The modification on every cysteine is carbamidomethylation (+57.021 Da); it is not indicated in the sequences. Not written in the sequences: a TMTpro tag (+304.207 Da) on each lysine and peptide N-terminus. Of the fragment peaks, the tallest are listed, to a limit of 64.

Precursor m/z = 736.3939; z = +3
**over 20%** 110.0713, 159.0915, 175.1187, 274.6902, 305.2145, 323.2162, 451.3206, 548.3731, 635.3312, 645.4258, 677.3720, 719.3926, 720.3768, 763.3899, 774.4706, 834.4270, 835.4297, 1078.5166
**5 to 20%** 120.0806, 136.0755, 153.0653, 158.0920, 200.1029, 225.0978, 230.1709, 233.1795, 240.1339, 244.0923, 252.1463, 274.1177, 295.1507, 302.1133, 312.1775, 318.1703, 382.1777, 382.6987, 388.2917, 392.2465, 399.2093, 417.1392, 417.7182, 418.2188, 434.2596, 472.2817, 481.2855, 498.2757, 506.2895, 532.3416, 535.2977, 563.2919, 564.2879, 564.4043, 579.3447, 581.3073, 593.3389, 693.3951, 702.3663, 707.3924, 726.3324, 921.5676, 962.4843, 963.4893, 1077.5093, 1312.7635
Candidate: SGGEQAQDWDALPPK 99%
Chemical formula: C85[13C]14H153N21[15N]4O31 | Monoisotopic mass: 2206.1515 Da | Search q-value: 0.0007 | Protein match: Ribosomal RNA small subunit methyltransferase NEP1 (EMG1, Q92979)
What each peak is: 159.0915: Imm-W | 244.0923: internal GGE | 274.6902: y2²⁺ | 305.2145: cleaved tag | 323.2162: y3²⁺ | 392.2465: b1 | 417.1392: internal DWD | 451.3206: y1 | 506.2895: b3 | 548.3731: y2 | 635.3312: b4 | 645.4258: y3 | 763.3899: b5 | 834.4270: b6 | 835.4297: b6 M+1 | 962.4843: b7 | 963.4893: b7 M+1 | 1077.5093: b8

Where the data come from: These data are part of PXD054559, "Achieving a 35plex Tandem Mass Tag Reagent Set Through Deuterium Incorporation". The sample was prepared from Homo sapiens. Conditions of this sample: material: cells. Digestion enzyme: trypsin. Fragmentation mode: HCD.